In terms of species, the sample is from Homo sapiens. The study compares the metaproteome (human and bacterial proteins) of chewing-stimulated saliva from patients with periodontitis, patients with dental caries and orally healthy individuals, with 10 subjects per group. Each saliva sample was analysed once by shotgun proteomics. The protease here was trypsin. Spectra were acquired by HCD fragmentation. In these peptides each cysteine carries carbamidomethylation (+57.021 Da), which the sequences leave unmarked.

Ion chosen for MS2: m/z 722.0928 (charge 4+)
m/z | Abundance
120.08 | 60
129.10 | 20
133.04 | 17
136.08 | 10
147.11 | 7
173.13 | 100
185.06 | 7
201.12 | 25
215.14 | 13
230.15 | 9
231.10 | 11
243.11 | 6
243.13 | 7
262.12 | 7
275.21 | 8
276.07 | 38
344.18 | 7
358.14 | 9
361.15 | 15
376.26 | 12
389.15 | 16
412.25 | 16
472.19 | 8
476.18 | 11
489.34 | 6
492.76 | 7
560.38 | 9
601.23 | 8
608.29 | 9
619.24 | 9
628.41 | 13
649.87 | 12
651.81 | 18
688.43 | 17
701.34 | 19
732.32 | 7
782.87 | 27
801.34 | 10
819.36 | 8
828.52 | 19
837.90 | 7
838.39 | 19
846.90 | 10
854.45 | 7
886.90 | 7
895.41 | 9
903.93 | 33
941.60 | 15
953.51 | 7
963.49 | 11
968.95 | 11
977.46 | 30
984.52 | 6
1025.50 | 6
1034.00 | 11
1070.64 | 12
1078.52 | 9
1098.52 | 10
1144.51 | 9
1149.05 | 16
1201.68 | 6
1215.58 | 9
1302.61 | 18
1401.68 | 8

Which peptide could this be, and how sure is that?
SICDITEIFNQYVSHDCDGAALTKK, 0.99

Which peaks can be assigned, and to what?
ion	m/z
Imm-F	120.08
y1-H2O	129.10
Imm-C(cam)	133.04
Imm-Y	136.08
y1	147.11
a2	173.13
b2	201.12
internal-IT	215.14
y7(3+)	230.15
internal-TE	231.10
internal-NQ	243.11
internal-EI	243.13
internal-FN	262.12
y2	275.21
internal-CD	276.07
internal-ITE	344.18
b3	361.15
y3	376.26
internal-ICD	389.15
b4	476.18
y4	489.34
y5	560.38
y11(2+)	608.29
y12(2+)	651.81
y7	688.43
y13(2+)	701.34
y14(2+)	782.87
b7-H2O	801.34
b7	819.36
y15-H2O(2+)	837.90
y15-NH3(2+)	838.39
y15(2+)	846.90
b15-H2O(2+)	895.41
y16(2+)	903.93
y9	963.49
y17-NH3(2+)	968.95
y17(2+)	977.46
y18-NH3(2+)	1025.50
y18(2+)	1034.00
y10	1078.52
y19(2+)	1098.52
y20(2+)	1149.05
y11	1215.58
y12	1302.61
y13	1401.68